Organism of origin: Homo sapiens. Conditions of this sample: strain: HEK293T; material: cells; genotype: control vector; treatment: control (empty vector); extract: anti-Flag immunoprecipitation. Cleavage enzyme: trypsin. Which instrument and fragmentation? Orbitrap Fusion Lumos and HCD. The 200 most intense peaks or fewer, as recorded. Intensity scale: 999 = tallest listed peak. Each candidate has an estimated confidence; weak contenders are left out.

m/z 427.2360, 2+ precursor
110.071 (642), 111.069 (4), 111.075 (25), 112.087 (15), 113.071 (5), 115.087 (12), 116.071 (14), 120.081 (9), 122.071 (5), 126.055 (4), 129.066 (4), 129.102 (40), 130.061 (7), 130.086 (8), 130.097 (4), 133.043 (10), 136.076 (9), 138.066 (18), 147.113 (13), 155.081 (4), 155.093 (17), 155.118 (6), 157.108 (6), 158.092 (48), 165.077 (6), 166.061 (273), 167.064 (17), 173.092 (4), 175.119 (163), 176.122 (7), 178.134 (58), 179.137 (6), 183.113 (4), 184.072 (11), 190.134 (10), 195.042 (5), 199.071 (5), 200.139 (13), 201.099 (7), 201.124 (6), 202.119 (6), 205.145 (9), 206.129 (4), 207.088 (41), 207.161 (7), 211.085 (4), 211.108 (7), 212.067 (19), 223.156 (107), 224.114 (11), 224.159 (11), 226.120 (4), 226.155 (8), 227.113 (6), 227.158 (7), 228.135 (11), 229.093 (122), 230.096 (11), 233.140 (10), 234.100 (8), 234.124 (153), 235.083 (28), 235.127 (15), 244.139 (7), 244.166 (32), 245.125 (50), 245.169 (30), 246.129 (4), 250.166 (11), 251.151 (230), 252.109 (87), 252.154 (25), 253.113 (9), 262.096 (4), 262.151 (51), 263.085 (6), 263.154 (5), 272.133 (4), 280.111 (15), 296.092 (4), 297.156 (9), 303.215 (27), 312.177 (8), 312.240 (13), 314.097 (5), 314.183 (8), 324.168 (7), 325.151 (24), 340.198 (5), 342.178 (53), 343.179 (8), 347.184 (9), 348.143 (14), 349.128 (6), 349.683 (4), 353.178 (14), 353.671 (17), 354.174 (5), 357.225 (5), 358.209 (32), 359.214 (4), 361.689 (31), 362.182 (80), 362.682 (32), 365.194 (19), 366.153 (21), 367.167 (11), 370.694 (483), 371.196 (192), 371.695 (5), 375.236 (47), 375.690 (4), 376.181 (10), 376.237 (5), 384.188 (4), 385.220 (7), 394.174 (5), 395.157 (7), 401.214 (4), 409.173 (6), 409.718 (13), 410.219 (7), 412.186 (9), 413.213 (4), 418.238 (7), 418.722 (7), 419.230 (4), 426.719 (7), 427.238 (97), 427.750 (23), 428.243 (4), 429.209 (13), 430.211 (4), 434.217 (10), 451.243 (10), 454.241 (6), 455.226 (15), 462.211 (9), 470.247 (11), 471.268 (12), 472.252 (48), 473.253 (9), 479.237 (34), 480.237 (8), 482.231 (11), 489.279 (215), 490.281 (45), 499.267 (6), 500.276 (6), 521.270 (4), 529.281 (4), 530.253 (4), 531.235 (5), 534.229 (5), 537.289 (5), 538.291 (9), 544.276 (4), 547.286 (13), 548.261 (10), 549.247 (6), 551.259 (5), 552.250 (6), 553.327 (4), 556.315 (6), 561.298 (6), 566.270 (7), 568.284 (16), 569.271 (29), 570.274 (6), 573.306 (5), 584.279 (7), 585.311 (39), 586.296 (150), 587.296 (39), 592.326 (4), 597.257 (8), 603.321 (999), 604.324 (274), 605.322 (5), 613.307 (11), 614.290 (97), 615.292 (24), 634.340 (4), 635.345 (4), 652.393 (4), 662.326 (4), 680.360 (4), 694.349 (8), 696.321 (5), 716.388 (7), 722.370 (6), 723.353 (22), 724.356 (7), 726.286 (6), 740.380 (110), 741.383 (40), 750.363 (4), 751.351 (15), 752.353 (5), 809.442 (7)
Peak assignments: 110.07 immonium H, 111.08 immonium H iso1, 112.09 immonium R-NH3, 157.11 y1-H2O, 158.09 y1-NH3, 175.12 y1, 176.12 y1 iso1, 223.16 a2, 224.11 HN-CO internal, 224.16 a2 iso1, 233.14 b2-H2O, 251.15 b2, 252.11 HN internal, 252.15 b2 iso1, 253.11 HN internal iso1, 303.22 y2, 347.18 b3-H2O, 361.69 y6-H2O^2, 362.18 y6-NH3^2, 362.68 y6-NH3^2 iso1, 365.19 b3, 370.69 y6^2, 371.20 y6^2 iso1, 371.70 y6^2 iso2, 418.72 p-NH3^2, 427.24 p^2, 429.21 NGEK internal, 430.21 NGEK internal iso1, 471.27 y4-H2O, 472.25 y4-NH3, 473.25 y4-NH3 iso1, 489.28 y4, 490.28 y4 iso1, 534.23 b5-NH3, 551.26 b5, 585.31 y5-H2O, 586.30 y5-NH3, 587.30 y5-NH3 iso1, 603.32 y5, 604.32 y5 iso1, 605.32 y5 iso2, 662.33 b6-NH3, 722.37 y6-H2O, 723.35 y6-NH3, 724.36 y6-NH3 iso1, 740.38 y6, 741.38 y6 iso1
Best candidate: IHNGEKR, probability 98%
Elemental formula: C35H60N14O11 | Theoretical neutral mass: 852.4566 Da | Intensity explained: 66% | Bond coverage: 5 of 6 | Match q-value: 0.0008 | Protein's organism: Homo sapiens | Residues whose order the peaks leave open: G4-E5